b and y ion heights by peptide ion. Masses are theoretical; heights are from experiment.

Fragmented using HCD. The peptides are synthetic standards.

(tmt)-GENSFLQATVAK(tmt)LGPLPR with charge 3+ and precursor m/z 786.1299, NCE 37
175.119 = 19 <y1>
272.172 = 28 <y2>
287.192 = 13 <b1>
416.234 = 27 <b2>
482.309 = 19 <y4>
505.340 = 9 <y7²⁺>
530.277 = 21 <b3>
539.330 = 48 <y5>
540.858 = 23 <y8²⁺>
590.392 = 17 <y9²⁺>
617.309 = 56 <b4>
640.916 = 19 <y10²⁺>
652.414 = 27 <y6>
676.435 = 23 <y11²⁺>
740.464 = 19 <y12²⁺>
764.378 = 100 <b5>
797.006 = 15 <y13²⁺>
852.988 = 50 <b12²⁺>
870.540 = 12 <y14²⁺>
877.462 = 52 <b6>
909.530 = 26 <b13²⁺>
914.056 = 8 <y15²⁺>
938.041 = 23 <b14²⁺>
971.078 = 13 <y16²⁺>
1005.520 = 27 <b7>
1009.672 = 20 <y7>
1035.599 = 4 <y17²⁺>
1043.109 = 15 <b16²⁺>
1076.557 = 10 <b8>
1080.709 = 38 <y8>
1091.635 = 18 <b17²⁺>
1177.605 = 7 <b9>
1179.777 = 14 <y9>
1280.825 = 18 <y10>
1347.711 = 4 <b11>
1351.862 = 19 <y11>
1479.921 = 9 <y12>
1593.005 = 3 <y13>

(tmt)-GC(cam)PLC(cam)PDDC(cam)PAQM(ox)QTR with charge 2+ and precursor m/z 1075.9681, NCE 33
175.119 = 17 <y1>
276.167 = 6 <y2>
287.192 = 22 <b1>
404.225 = 11 <y3>
447.222 = 100 <b2>
544.275 = 8 <b3>
551.261 = 4 <y4>
657.359 = 47 <b4>
747.792 = 3 <y12²⁺>
817.390 = 85 <b5>
847.409 = 9 <y7>
852.861 = 4 <y14²⁺>
932.876 = 3 <y15²⁺>
1007.440 = 43 <y8>
1029.469 = 52 <b7>
1122.467 = 19 <y9>
1144.496 = 79 <b8>
1304.527 = 16 <b9>
1334.546 = 19 <y11>
1472.617 = 3 <b11>
1494.577 = 5 <y12>
1600.676 = 4 <b12>
1704.714 = 4 <y14>

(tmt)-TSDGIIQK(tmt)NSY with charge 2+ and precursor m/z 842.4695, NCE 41
269.113 = 1 <y2>
331.218 = 26 <b1>
418.250 = 14 <b2>
533.277 = 100 <b3>
590.298 = 82 <b4>
651.395 = 7 <b8²⁺>
703.382 = 77 <b5>
708.417 = 6 <b9²⁺>
740.414 = 24 <y4>
751.933 = 2 <b10²⁺>
816.466 = 34 <b6>
868.473 = 17 <y5>
944.525 = 18 <b7>
981.557 = 12 <y6>
1094.641 = 1 <y7>
1151.662 = 12 <y8>
1266.689 = 2 <y9>
1353.721 = 3 <y10>

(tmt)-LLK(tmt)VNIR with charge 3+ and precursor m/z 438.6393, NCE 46
175.119 = 100 <y1>
288.203 = 15 <y2>
343.254 = 71 <b1>
402.246 = 12 <y3>
407.302 = 74 <b3²⁺>
429.790 = 2 <y5²⁺>
456.338 = 42 <b2>
456.836 = 10 <b4²⁺>
486.332 = 5 <y6²⁺>
501.314 = 12 <y4>
513.857 = 9 <b5²⁺>
858.572 = 1 <y5>
971.656 = 1 <y6>

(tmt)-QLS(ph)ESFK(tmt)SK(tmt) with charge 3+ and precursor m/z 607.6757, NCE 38
120.081 = 6 <imm F>
358.229 = 100 <b1>
376.276 = 34 <y1>
410.786 = 25 <y3²⁺>
463.308 = 43 <y2>
471.313 = 42 <b2>
484.321 = 37 <y4²⁺>
527.837 = 84 <y5²⁺>
592.358 = 88 <y6²⁺>
675.857 = 4 <y7²⁺>
820.566 = 4 <y3>

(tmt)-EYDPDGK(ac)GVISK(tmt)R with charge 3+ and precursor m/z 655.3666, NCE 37
175.119 = 11 <y1>
310.208 = 2 <y3²⁺>
359.213 = 14 <b1>
366.750 = 2 <y4²⁺>
444.795 = 2 <y6²⁺>
522.276 = 7 <b2>
529.848 = 3 <y7²⁺>
538.759 = 2 <b7²⁺>
558.359 = 74 <y8²⁺>
567.269 = 2 <b8²⁺>
615.872 = 3 <y9²⁺>
619.409 = 3 <y3>
637.303 = 70 <b3>
664.398 = 100 <y10²⁺>
721.912 = 4 <y11²⁺>
732.493 = 4 <y4>
803.444 = 5 <y12²⁺>
849.383 = 21 <b5>
888.583 = 7 <y6>
895.490 = 5 <b12²⁺>
1076.510 = 2 <b7>
1115.710 = 3 <y8>
1133.531 = 4 <b8>
1230.737 = 1 <y9>
1232.600 = 2 <b9>
1327.790 = 3 <y10>

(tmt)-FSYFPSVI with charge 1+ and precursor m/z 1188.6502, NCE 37
231.170 = 3 <y2>
377.239 = 46 <b1>
415.255 = 4 <y4>
464.271 = 100 <b2>
627.334 = 73 <b3>
774.402 = 30 <b4>
871.455 = 2 <b5>
958.487 = 5 <b6>

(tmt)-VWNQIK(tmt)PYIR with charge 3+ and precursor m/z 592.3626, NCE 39
175.119 = 78 <y1>
288.203 = 4 <y2>
329.239 = 60 <b1>
451.266 = 3 <y3>
453.292 = 8 <y5²⁺>
509.834 = 7 <y6²⁺>
515.318 = 16 <b2>
548.319 = 51 <y4>
573.863 = 8 <y7²⁺>
614.384 = 100 <b6²⁺>
629.361 = 22 <b3>
630.885 = 21 <y8²⁺>
662.911 = 4 <b7²⁺>
723.925 = 66 <y9²⁺>
744.442 = 26 <b8²⁺>
757.419 = 32 <b4>
800.984 = 28 <b9²⁺>
870.503 = 18 <b5>
905.577 = 13 <y5>
1018.661 = 7 <y6>
1146.720 = 4 <y7>
1260.763 = 5 <y8>
1446.842 = 3 <y9>

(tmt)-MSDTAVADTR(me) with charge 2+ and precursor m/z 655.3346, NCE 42
189.135 = 17 <y1>
290.182 = 100 <y2>
361.211 = 8 <b1>
405.209 = 1 <y3>
448.243 = 2 <b2>
563.270 = 12 <b3>
664.317 = 6 <b4>
735.354 = 10 <b5>
747.400 = 3 <y7>
834.423 = 4 <b6>
905.460 = 1 <b7>
949.458 = 1 <y9>
1020.487 = 4 <b8>

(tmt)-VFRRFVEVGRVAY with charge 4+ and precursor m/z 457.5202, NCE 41
182.081 = 97 <y1>
253.118 = 21 <y2>
263.508 = 36 <b4³⁺>
312.531 = 16 <b5³⁺>
316.708 = 14 <b3²⁺>
329.239 = 36 <b1>
345.554 = 10 <b6³⁺>
352.187 = 2 <y3>
388.568 = 62 <b7³⁺>
394.758 = 17 <b4²⁺>
421.591 = 8 <b8³⁺>
440.598 = 25 <b9³⁺>
451.258 = 6 <y11³⁺>
468.292 = 6 <b5²⁺>
476.307 = 13 <b2>
492.631 = 17 <b10³⁺>
508.288 = 8 <y4>
517.827 = 8 <b6²⁺>
525.654 = 3 <b11³⁺>
549.333 = 3 <b12³⁺>
565.309 = 100 <y5>
582.348 = 16 <b7²⁺>
598.333 = 8 <y10²⁺>
631.882 = 5 <b8²⁺>
632.408 = 5 <b3>
660.393 = 41 <b9²⁺>
664.378 = 49 <y6>
793.420 = 19 <y7>
892.489 = 6 <y8>
1039.557 = 3 <y9>

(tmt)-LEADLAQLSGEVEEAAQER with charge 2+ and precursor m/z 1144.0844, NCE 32
175.119 = 28 <y1>
304.162 = 5 <y2>
343.254 = 38 <b1>
432.220 = 6 <y3>
472.297 = 43 <b2>
503.257 = 9 <y4>
543.334 = 18 <b3>
574.294 = 28 <y5>
658.361 = 100 <b4>
703.337 = 19 <y6>
771.445 = 47 <b5>
832.380 = 12 <y7>
842.482 = 42 <b6>
931.448 = 16 <y8>
970.541 = 33 <b7>
1083.625 = 28 <b8>
1117.512 = 16 <y10>
1170.657 = 10 <b9>
1204.544 = 30 <y11>
1317.628 = 15 <y12>
1356.721 = 7 <b11>
1455.789 = 6 <b12>
1516.724 = 10 <y14>
1629.808 = 14 <y15>
1815.872 = 4 <y17>

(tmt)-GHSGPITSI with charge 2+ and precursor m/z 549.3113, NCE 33
132.102 = 5 <y1>
219.134 = 26 <y2>
284.656 = 33 <b4²⁺>
287.192 = 1 <b1>
320.182 = 15 <y3>
333.182 = 41 <b5²⁺>
389.724 = 100 <b6²⁺>
424.251 = 25 <b2>
440.248 = 42 <b7²⁺>
483.764 = 32 <b8²⁺>
511.283 = 18 <b3>
530.318 = 5 <y5>
568.304 = 64 <b4>
665.357 = 4 <b5>
778.441 = 36 <b6>
879.489 = 7 <b7>
966.521 = 1 <b8>

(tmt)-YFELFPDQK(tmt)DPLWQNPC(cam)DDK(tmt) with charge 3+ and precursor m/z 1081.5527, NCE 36
376.276 = 82 <y1>
393.234 = 29 <b1>
491.303 = 39 <y2>
540.302 = 14 <b2>
606.330 = 14 <y3>
669.345 = 54 <b3>
766.360 = 7 <y4>
782.429 = 43 <b4>
813.950 = 11 <b9²⁺>
863.413 = 64 <y5>
871.464 = 100 <b10²⁺>
919.990 = 7 <b11²⁺>
929.497 = 43 <b5>
976.532 = 18 <b12²⁺>
977.456 = 25 <y6>
1051.541 = 14 <y13²⁺>
1069.572 = 7 <b13²⁺>
1105.515 = 7 <y7>
1133.601 = 11 <b14²⁺>
1141.577 = 29 <b7>
1157.581 = 14 <y15²⁺>
1190.623 = 11 <b15²⁺>
1231.115 = 4 <y16²⁺>
1269.635 = 4 <b8>
1291.594 = 14 <y8>
1501.731 = 25 <y10>
1741.920 = 7 <b10>

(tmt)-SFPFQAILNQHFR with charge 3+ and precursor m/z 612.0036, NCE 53
175.119 = 11 <y1>
317.202 = 45 <b1>
322.187 = 7 <y2>
459.246 = 4 <y3>
464.271 = 100 <b2>
561.323 = 4 <b3>
587.305 = 2 <y4>
701.348 = 3 <y5>
708.392 = 10 <b4>
814.432 = 3 <y6>
836.450 = 4 <b5>